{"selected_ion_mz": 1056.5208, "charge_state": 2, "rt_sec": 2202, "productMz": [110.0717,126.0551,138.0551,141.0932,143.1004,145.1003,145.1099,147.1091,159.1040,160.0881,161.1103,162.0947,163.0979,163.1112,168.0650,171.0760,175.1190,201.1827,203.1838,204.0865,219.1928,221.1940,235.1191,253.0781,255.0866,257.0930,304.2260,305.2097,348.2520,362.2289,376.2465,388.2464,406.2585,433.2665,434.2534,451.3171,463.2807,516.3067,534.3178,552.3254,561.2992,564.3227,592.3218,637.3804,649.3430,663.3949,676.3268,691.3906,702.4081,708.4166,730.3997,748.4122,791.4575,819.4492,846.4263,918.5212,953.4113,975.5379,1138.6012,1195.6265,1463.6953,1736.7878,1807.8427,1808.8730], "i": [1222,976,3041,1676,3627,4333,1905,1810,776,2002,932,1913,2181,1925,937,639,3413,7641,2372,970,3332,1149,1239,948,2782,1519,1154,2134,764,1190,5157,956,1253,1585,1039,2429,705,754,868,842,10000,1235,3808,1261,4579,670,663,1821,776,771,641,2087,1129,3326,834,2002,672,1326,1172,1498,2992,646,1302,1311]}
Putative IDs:
- (itraq8)-AGTDGETTTQGLDGLSER (confident, 99%)
Modifications: an iTRAQ 8-plex tag on the N-terminus; Formula: C78[13C]7H142N25[15N]O36; Precursor mass error: -0.7 ppm; Share of listed intensity explained: 29%; Backbone bonds with an ion: 9 of 17; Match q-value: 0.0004; From protein: Fructose-bisphosphate aldolase C (ALDOC, P09972); Precursor neutral mass: 2111.027 Da; Peptide ends: one end was not made by the enzyme
Peak labels: 175.12 is y1 +R | 561.30 is y5 | 676.33 is y6 +D | 846.43 is y8 +GL | 1463.70 is y14 | 1736.79 is y17 +GTD | 376.25 is b1 +(itraq8)-A | 433.27 is b2 +G | 534.32 is b3 +T | 649.34 is b4 +D | 1808.87 is b16 | 516.31 is b3-H2O | 348.25 is a1 | 305.21 is intact tag

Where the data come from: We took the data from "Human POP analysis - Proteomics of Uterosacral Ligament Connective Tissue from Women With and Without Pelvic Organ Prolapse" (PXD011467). The specimen is from Homo sapiens. Experimental condition: material: uterosacral ligament connective tissue. The protease here was trypsin. The mass spectrometer was Q Exactive.